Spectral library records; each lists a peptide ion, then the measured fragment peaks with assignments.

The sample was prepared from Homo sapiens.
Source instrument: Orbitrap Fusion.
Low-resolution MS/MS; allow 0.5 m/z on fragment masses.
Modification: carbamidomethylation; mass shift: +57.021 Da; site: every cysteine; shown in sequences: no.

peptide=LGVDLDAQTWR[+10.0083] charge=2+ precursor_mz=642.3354
120.07: 11
129.08: 15
136.07: 17
137.11: 8
143.11: 9 "a2"
157.05: 11
159.08: 6 "immonium W"
167.13: 7 "y1-H2O"
169.13: 9
171.11: 34 "b2"
183.15: 5
185.16: 28 "y1"
187.06: 7
199.15: 6
201.11: 17
215.11: 12
225.16: 7
229.10: 9
235.11: 7
239.19: 5
270.12: 10 "b3"
272.17: 20
282.17: 6
286.10: 6
288.12: 6
301.08: 5
339.21: 7
340.11: 5
344.13: 8
353.19: 8 "y2-H2O"
357.19: 6 "a4"
371.14: 13 "y2"
385.22: 20 "b4"
386.18: 5 "b4 iso1"
399.19: 7
411.39: 5
453.26: 5
454.22: 10 "y3-H2O"
470.27: 7 "a5"
472.23: 19 "y3"
487.58: 5
555.31: 9
582.27: 6 "y4-H2O"
600.31: 19 "y4"
619.74: 6
670.43: 9
671.32: 84 "y5"
672.35: 22 "y5 iso1"
676.44: 5
767.33: 11
768.32: 5
785.54: 8
786.35: 90 "y6"
787.32: 32 "y6 iso1"
899.46: 60 "y7"
900.45: 29 "y7 iso1"
997.44: 6 "y8-NH3"
1013.46: 9
1014.44: 100 "y8"
1015.44: 64 "y8 iso1"
1113.51: 12 "y9"
1114.50: 9 "y9 iso1"
1170.49: 42 "y10"
1171.52: 30 "y10 iso1"
Reliability: 0.99

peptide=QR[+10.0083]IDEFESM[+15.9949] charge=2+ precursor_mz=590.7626
110.11: 25
120.12: 26 "immonium F"
129.08: 9
136.04: 23
137.08: 29
155.07: 16
158.06: 12
166.02: 100 "y1"
171.06: 30
175.06: 12
185.12: 9
186.14: 10
189.09: 41
199.10: 16
219.08: 9
235.05: 22 "y2-H2O"
244.21: 10
253.04: 74 "y2"
254.06: 13
257.10: 9
268.14: 13
270.08: 18
282.11: 11
285.07: 33
295.14: 11 "b2"
301.09: 9
346.11: 11
356.22: 9
364.04: 11 "y3-H2O"
503.29: 10
506.17: 9 "b4-NH3"
516.73: 10
523.25: 37 "b4"
524.28: 11 "b4 iso1"
624.25: 11 "a5"
635.38: 9
652.24: 47 "b5"
653.30: 21 "b5 iso1"
732.34: 13
771.43: 18
781.33: 9 "b6-H2O"
782.38: 9
799.34: 30 "b6"
800.30: 16 "b6 iso1"
822.38: 36
823.38: 17
883.43: 9
893.36: 41
894.36: 20
895.39: 19
896.39: 10
900.43: 48
901.39: 23
910.41: 10 "b7-H2O"
911.36: 13 "b7-NH3"
928.37: 48 "b7"
929.39: 33 "b7 iso1"
955.41: 10
987.44: 16 "a8"
988.38: 9
997.42: 11 "b8-H2O"
998.45: 10
1015.37: 10 "b8"
1016.37: 9
Reliability: 0.99

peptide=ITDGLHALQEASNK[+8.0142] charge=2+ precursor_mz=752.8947
137.16: 100 "y1-H2O"
155.14: 54 "y1"
185.11: 48
187.09: 29 "a2"
197.14: 27 "b2-H2O"
215.11: 47 "b2"
217.09: 30
226.09: 38
234.11: 34
243.15: 31
269.17: 47 "y2"
274.12: 29
327.26: 34
339.16: 28 "y3-NH3"
356.21: 51 "y3"
387.23: 34 "b4"
398.23: 47
410.24: 67
411.22: 33
427.22: 37 "y4"
432.25: 29
472.27: 28 "a5"
503.41: 59 "y9++"
509.27: 25
526.30: 31
556.27: 27 "y5"
557.35: 29
558.37: 27
588.42: 29 "y11++"
609.42: 32
627.37: 33
628.36: 31
637.38: 39 "b6"
646.02: 33 "y12++"
684.45: 31 "y6"
695.08: 32
696.70: 63
698.40: 63
699.41: 64
708.39: 38 "b7"
735.39: 30
743.69: 76 "p-H2O++"
744.47: 46
797.47: 91 "y7"
798.44: 60 "y7 iso1"
821.49: 30 "b8"
868.43: 72 "y8"
869.44: 35 "y8 iso1"
883.50: 26
909.54: 26
925.51: 35
926.53: 48
997.46: 50
998.52: 26
1005.53: 74 "y9"
1006.53: 31 "y9 iso1"
1015.56: 33
1054.59: 37
1065.48: 31
1078.48: 27 "b10"
1134.59: 38
1135.53: 29
1149.64: 28 "b11"
1262.57: 30
Reliability: 0.99